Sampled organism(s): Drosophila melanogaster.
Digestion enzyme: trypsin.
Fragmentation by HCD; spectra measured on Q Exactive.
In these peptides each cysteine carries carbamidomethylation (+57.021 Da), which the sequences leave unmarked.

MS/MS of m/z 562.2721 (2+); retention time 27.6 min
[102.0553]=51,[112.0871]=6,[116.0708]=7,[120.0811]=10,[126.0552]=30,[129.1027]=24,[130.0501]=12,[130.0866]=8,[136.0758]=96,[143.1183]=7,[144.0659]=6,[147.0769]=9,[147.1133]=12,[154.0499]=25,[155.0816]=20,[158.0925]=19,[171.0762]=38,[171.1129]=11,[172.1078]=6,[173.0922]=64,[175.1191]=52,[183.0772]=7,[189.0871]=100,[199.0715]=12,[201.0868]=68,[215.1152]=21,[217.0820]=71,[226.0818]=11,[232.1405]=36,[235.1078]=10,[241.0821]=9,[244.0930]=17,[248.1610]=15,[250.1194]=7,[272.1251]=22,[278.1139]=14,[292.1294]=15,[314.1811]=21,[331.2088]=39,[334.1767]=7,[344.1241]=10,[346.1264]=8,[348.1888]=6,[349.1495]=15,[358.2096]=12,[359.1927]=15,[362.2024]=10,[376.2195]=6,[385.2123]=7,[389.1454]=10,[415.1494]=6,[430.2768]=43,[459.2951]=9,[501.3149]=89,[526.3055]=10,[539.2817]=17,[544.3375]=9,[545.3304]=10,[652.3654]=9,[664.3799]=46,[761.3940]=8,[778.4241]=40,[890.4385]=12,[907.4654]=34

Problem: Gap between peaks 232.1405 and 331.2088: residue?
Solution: The gap amounts to 99.0683; the matching residue is valine (V) at residue mass 99.0684.

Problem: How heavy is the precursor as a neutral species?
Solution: Neutral mass: 1122.530 Da; formula: (m/z − 1.00728) × 2.

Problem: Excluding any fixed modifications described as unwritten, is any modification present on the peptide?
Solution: No reportable modification.

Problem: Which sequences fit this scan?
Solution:
  SEENYAVVGR, probability 0.99

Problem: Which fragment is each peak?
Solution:
175.12  y1
232.14  y2
331.21  y3
430.28  y4
501.31  y5
664.38  y6
778.42  y7
907.47  y8
217.08  b2
346.13  b3
158.09  y1-17
215.12  y2-17
314.18  y3-17
761.39  y7-17
890.44  y8-17
199.07  b2-18
189.09  a2
143.12  int AV-28
171.11  int AV
226.08  int EN-18
235.11  int YA
244.09  int EN
250.12  int NY-28
278.11  int NY
334.18  int YAV
349.15  int NYA
102.06  E immonium
112.09  R-17 immonium
136.08  Y immonium